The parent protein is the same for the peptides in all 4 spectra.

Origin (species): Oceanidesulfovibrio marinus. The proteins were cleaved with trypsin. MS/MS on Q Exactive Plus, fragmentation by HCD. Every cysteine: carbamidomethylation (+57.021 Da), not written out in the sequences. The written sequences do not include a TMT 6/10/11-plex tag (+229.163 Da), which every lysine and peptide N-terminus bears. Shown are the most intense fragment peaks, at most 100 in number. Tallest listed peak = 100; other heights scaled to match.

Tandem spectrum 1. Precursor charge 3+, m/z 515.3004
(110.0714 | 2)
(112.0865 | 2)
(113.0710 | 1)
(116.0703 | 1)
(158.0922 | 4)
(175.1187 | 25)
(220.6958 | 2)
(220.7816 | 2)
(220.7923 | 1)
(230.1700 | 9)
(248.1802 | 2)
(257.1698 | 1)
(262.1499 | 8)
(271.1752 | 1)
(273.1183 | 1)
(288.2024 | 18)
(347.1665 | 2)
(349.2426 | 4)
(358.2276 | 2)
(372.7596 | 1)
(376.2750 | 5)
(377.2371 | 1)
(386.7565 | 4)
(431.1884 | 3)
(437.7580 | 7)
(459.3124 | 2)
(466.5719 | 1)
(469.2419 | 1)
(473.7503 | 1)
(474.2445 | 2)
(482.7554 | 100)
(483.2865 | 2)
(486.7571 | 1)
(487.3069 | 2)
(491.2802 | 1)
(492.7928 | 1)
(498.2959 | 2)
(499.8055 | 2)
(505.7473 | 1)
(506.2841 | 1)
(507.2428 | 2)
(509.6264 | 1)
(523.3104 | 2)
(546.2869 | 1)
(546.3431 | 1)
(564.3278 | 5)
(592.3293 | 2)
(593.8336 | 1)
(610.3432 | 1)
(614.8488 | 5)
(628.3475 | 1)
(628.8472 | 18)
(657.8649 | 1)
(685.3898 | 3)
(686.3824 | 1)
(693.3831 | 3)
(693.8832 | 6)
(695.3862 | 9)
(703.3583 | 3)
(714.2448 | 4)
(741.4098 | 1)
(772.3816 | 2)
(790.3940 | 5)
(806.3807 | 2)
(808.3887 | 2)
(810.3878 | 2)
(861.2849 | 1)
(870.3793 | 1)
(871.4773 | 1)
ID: QGKPEEEIR
Posterior probability: 99%
Peak identities: 175.1187: y1+ | 628.8472: b7++ | 288.2024: y2+ | 230.1700: tag ion | 564.3278: b6++ | 158.0922: y1-NH3+ | 386.7565: b3++ | 685.3898: b8++ | 499.8055: b5++ | 112.0865: R-NH3 immonium | 772.3816: y6+ | 358.2276: b1+ | 546.2869: y4+ | 509.6264: parent-NH3+++ | 593.8336: y8++ | 271.1752: y2-NH3+

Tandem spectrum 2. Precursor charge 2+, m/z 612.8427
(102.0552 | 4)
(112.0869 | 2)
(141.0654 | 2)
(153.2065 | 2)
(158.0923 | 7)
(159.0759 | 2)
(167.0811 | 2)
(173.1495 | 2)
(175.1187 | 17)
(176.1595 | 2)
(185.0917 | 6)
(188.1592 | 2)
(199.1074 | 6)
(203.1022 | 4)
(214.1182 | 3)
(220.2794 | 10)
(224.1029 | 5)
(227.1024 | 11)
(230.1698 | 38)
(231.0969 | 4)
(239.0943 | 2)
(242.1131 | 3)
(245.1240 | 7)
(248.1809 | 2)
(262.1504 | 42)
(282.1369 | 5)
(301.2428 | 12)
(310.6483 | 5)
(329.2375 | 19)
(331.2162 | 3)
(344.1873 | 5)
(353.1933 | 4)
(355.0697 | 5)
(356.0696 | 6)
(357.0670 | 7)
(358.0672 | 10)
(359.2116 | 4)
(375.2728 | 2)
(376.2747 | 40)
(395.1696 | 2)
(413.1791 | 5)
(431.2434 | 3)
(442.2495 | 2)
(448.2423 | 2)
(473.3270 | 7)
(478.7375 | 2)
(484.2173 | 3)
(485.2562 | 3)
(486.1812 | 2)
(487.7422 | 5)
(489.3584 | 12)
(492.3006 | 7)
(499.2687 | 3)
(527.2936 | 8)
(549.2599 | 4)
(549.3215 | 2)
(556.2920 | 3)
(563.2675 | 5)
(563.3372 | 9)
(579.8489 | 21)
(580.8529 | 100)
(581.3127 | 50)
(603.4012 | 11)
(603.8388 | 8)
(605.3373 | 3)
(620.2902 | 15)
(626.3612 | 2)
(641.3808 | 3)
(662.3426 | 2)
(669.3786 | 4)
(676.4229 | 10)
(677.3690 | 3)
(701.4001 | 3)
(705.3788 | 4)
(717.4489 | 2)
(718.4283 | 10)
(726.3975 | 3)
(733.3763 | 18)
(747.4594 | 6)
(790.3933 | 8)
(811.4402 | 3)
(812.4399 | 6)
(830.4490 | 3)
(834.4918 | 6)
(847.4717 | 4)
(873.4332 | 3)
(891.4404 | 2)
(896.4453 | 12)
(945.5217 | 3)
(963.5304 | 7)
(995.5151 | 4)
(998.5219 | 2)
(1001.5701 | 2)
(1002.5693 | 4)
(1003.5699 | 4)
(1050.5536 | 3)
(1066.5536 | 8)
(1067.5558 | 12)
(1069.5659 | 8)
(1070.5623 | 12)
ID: VYALASESR
Posterior probability: 99%
Peak identities: 262.1504: y2+ | 230.1698: tag ion | 329.2375: b1+ | 733.3763: y7+ | 175.1187: y1+ | 896.4453: y8+ | 301.2428: a1+ | 676.4229: b4+ | 563.3372: b3+ | 603.8388: parent-H2O++ | 492.3006: b2+ | 963.5304: b7+ | 245.1240: y2-NH3+ | 158.0923: y1-NH3+ | 747.4594: b5+ | 834.4918: b6+ | 549.2599: y5+ | 102.0552: E immonium | 945.5217: b7-H2O+ | 1050.5536: b8+ | 662.3426: y6+ | 112.0869: R-NH3 immonium

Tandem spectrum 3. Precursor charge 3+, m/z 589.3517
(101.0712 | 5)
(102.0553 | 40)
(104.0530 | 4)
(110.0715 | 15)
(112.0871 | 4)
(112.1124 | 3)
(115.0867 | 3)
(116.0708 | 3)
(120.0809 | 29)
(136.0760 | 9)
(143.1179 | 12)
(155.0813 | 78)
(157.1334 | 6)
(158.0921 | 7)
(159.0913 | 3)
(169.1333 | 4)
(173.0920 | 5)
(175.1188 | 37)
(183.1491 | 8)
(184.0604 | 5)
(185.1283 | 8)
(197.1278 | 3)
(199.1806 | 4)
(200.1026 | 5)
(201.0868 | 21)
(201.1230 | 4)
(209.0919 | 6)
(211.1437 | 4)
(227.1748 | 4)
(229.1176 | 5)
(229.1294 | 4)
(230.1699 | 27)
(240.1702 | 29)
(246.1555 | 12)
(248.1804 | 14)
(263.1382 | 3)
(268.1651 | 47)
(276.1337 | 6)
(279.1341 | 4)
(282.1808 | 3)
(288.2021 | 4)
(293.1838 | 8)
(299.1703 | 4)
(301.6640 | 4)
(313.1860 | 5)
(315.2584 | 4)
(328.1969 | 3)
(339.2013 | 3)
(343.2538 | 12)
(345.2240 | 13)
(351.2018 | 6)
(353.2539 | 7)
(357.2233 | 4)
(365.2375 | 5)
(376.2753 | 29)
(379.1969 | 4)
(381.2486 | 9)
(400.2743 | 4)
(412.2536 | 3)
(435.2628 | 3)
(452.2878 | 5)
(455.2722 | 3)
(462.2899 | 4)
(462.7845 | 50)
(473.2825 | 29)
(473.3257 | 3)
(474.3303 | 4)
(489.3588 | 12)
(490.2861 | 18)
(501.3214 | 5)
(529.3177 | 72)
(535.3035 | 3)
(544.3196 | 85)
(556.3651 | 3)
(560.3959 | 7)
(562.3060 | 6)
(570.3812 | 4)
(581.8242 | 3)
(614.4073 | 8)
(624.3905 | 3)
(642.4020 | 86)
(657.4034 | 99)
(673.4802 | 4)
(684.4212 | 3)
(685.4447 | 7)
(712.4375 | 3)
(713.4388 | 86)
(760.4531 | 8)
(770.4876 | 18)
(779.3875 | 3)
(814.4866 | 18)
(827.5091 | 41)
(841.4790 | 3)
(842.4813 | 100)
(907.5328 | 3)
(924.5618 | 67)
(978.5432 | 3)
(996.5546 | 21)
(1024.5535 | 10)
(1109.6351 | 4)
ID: LGEIAEPGILAQVAR
Posterior probability: 99%
Peak identities: 842.4813: b6+ | 657.4034: y6+ | 713.4388: b5+ | 642.4020: b4+ | 544.3196: y5+ | 155.0813: PG internal | 529.3177: b3+ | 924.5618: y9+ | 462.7845: y9++ | 268.1651: PGI internal | 827.5091: y8+ | 102.0553: E immonium | 175.1188: y1+ | 473.2825: y4+ | 230.1699: tag ion | 996.5546: b8+ | 201.0868: AE internal | 814.4866: a6+ | 770.4876: y7+ | 345.2240: y3+ | 246.1555: y2+ | 343.2538: b1+ | 381.2486: PGIL internal | 185.1283: IA internal | 614.4073: a4+ | 685.4447: a5+ | 158.0921: y1-NH3+ | 157.1334: IA-CO internal | 101.0712: Q immonium | 313.1860: LAQ internal | 501.3214: a3+ | 200.1026: AQ internal | 173.0920: AE-CO internal | 452.2878: PGILA internal | 199.1806: IL-CO internal | 229.1294: y2-NH3+ | 227.1748: IL internal | 315.2584: a1+ | 400.2743: b2+ | 1109.6351: b9+ | 299.1703: AQV internal | 112.0871: R-NH3 immonium | 907.5328: y9-NH3+ | 328.1969: y3-NH3+ | 455.2722: y4-H2O+ | 412.2536: LAQV internal | 978.5432: b8-H2O+ | 624.3905: b4-H2O+

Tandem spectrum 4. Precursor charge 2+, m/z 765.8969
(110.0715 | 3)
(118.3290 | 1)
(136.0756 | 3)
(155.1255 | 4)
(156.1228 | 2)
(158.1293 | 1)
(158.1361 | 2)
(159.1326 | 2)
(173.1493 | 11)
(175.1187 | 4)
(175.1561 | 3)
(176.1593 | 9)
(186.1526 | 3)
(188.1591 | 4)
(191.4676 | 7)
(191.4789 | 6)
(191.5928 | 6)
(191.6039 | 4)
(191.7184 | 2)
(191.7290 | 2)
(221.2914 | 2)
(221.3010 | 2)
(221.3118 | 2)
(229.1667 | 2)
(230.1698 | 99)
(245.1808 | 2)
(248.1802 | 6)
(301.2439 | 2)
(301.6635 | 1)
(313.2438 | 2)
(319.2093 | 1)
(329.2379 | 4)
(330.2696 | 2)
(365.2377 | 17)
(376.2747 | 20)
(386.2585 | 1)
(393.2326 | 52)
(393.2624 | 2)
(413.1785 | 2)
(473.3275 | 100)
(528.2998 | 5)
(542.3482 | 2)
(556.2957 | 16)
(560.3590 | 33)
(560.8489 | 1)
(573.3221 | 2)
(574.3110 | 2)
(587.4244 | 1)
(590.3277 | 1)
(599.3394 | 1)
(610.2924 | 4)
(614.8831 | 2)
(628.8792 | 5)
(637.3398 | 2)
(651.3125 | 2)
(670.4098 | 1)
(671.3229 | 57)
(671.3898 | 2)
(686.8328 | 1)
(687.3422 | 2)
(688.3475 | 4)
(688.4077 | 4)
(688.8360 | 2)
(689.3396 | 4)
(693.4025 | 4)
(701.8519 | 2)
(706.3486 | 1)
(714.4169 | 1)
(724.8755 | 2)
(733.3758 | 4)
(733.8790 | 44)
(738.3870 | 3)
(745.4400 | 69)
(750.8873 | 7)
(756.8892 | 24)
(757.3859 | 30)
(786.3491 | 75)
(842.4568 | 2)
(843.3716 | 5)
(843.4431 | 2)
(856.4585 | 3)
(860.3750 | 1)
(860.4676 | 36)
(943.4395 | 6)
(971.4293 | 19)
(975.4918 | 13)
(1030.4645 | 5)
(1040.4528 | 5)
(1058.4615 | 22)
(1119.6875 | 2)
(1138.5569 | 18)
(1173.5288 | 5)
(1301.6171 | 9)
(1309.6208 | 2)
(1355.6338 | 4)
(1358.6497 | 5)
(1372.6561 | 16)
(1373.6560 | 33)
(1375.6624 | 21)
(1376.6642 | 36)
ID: YYDDGQSPK
Posterior probability: 99%
Peak identities: 473.3275: y2+ | 230.1698: tag ion | 786.3491: b4+ | 745.4400: y5+ | 671.3229: b3+ | 393.2326: b1+ | 860.4676: y6+ | 560.3590: y3+ | 757.3859: parent-NH3++ | 756.8892: parent-H2O++ | 1058.4615: b7+ | 376.2747: y1+ | 971.4293: b6+ | 1138.5569: y8+ | 365.2377: a1+ | 556.2957: b2+ | 975.4918: y7+ | 943.4395: a6+ | 528.2998: a2+ | 843.3716: b5+ | 1040.4528: b7-H2O+ | 1030.4645: a7+ | 136.0756: Y immonium | 671.3898: y4-NH3+ | 842.4568: y6-H2O+ | 542.3482: y3-H2O+ | 843.4431: y6-NH3+ | 670.4098: y4-H2O+

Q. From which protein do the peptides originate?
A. MBL fold metallo-hydrolase (E8L03_03655, A0ABX6NCK7).

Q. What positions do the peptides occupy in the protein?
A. VYALASESR (123-131), QGKPEEEIR (172-180), LGEIAEPGILAQVAR (232-246), YYDDGQSPK (739-747).

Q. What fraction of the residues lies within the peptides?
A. The peptides include 42 of the 972 residues of the protein (4%).